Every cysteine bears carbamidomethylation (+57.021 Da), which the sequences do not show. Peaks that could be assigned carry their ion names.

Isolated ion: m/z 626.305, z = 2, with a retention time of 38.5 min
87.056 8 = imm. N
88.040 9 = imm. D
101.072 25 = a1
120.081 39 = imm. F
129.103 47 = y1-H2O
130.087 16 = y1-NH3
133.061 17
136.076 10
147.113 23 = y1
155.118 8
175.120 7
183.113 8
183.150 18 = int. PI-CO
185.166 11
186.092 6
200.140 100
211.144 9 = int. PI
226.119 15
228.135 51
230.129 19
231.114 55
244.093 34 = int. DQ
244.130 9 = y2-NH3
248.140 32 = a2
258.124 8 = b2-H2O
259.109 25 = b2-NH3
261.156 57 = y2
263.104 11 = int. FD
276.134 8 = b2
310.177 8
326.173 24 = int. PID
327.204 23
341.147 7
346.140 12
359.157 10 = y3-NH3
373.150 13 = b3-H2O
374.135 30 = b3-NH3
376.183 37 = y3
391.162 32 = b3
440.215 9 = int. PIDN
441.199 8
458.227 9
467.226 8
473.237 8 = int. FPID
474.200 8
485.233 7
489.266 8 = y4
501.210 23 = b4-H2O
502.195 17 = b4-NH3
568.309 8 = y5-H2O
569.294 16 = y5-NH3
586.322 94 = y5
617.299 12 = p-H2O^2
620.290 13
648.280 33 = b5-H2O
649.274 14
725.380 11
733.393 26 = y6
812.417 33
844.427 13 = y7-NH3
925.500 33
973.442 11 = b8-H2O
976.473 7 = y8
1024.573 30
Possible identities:
1) QFDQFPIDNK (near certain)
Modifications: none; Formula: C57H82N14O18; Theoretical neutral mass: 1250.5932 Da; Intensity explained: 60%; Bond coverage: 8 of 9; Measured neutral mass: 1250.595 Da; Order not fixed by the main ion series: Q1-F2

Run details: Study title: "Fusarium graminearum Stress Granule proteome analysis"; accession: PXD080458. Material from Fusarium graminearum was analysed. Sample conditions: extract: stress granule-enriched fraction. The digestion used trypsin. Tandem mass spectra were obtained on Q Exactive.